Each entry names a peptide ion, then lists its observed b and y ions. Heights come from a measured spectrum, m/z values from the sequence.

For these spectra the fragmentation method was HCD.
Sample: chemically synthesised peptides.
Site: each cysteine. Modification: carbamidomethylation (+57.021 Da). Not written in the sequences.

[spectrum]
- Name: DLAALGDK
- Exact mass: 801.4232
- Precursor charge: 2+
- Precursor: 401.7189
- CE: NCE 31
#Ion m/z,Relative intensity,label
147.113,13,y1+
216.626,1,y4++
229.118,35,b2+
262.140,8,y2+
287.663,1,y6++
300.155,7,b3+
319.161,26,y3+
344.205,2,y7++
371.193,2,b4+
432.245,23,y4+
484.277,4,b5+
503.282,31,y5+
574.320,100,y6+
656.325,1,b7+
687.404,1,y7+

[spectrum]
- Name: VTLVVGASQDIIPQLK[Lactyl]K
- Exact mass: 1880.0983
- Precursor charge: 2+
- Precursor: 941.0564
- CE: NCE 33
#Ion m/z,Relative intensity,label
147.113,3,y1+
201.123,6,b2+
314.207,24,b3+
347.229,13,y2+
413.276,18,b4+
460.313,12,y3+
512.344,3,b5+
569.366,1,b6+
588.372,2,y4+
640.403,2,b7+
685.424,100,y5+
727.435,1,b8+
798.508,11,y6+
911.592,4,y7+
970.520,2,b10+
1026.619,5,y8+
1083.604,1,b11+
1154.678,3,y9+
1241.710,9,y10+
1312.747,4,y11+
1369.769,17,y12+
1468.837,8,y13+
1567.905,1,y14+

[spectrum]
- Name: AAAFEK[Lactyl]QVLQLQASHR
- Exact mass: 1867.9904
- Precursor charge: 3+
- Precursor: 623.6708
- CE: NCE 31
#Ion m/z,Relative intensity,label
143.081,99,b2+
175.119,100,y1+
214.119,41,b3+
235.627,1,y4++
345.676,9,b6++
361.187,3,b4+
399.210,19,y3+
420.228,7,y7++
470.247,26,y4+
476.770,20,y8++
515.782,2,b9++
526.304,16,y9++
579.811,8,b10++
598.306,26,y5+
636.353,2,b11++
690.391,41,y11++
700.383,10,b12++
711.390,50,y6+
754.913,6,y12++
779.417,10,b14++
818.404,30,b7+
828.447,8,y13++
839.448,39,y7+
863.965,2,y14++
917.473,32,b8+
952.532,43,y8+
1051.601,14,y9+
1379.775,2,y11+